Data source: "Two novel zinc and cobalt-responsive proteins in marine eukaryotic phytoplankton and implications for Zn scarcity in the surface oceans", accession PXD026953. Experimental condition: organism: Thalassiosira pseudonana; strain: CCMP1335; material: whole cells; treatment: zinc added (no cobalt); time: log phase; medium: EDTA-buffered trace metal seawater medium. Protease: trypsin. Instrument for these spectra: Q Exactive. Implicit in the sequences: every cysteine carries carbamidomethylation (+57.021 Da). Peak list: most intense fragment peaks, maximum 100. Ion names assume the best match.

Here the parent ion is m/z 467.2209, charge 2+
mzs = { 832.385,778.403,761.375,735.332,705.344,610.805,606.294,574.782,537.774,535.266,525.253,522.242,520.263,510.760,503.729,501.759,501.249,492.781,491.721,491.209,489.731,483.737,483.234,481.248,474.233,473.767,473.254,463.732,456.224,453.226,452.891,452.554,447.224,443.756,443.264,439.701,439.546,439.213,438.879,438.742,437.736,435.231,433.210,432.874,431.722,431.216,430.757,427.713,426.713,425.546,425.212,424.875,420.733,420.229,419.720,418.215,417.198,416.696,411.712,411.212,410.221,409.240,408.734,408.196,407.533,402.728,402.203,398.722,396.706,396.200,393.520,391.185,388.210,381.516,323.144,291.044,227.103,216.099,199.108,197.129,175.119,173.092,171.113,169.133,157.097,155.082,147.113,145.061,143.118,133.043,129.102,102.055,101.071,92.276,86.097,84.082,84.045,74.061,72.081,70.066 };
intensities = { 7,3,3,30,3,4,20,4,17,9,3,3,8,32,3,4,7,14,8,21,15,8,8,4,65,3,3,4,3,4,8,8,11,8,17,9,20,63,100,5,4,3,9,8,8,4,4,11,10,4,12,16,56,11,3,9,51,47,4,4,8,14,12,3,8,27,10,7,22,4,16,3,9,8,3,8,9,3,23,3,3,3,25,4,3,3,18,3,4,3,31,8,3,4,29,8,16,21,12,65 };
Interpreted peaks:
147.11	y1 +K
420.23	y3 +CL
606.29	y5 +DA
735.33	y6 +E
832.39	y7 +P
416.70	y7²⁺
199.11	b2 +TP
129.10	y1-H2O
473.25	y4-H2O
474.23	y4-NH3
74.06	a1
171.11	a2
70.07	immonium P
84.05	immonium E-H2O
84.08	immonium K-NH3
86.10	immonium L/I
102.06	immonium E
133.04	immonium C(cam)
Top candidate: TPEDACLK
Est. probability: 0.99
Could also be: none
Modified residues: only the fixed ones | Molecular formula: C38H64N10O15S | Calculated mass: 932.4273 Da | Bond coverage: 5 of 7 | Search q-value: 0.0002 | Source protein: HSP90 family member (HSP90_1, B8C637)